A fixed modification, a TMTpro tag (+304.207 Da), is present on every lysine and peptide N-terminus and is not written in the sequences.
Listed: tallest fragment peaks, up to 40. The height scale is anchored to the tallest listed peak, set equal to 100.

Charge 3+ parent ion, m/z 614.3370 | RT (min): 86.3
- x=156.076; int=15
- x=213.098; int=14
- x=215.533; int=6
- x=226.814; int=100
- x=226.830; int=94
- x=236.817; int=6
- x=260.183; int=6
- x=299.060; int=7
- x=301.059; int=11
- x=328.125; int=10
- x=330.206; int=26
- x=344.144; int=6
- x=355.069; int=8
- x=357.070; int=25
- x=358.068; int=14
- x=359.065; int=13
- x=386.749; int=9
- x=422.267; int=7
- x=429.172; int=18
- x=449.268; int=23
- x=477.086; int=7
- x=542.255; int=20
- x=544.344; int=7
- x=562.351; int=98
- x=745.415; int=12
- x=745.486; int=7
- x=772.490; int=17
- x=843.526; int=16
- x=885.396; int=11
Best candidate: GSLPIALDEVITDGH (firm, 99%)
Precursor mass error: -0.6 ppm
Share of listed intensity explained: 42%
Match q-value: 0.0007
Precursor neutral mass: 1839.989 Da
Annotated peaks: y(1) at 156.076; y(2) at 213.098; y(3) at 328.125; y(4) at 429.172; y(5) at 542.255; y(8) at 885.396; b(2) at 449.268; b(3) at 562.351; b(5) at 772.490; b(6) at 843.526; b(3)-H2O at 544.344; internal-DEV at 344.144

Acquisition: Protease: trypsin. The mass spectrometer was Orbitrap Fusion Lumos.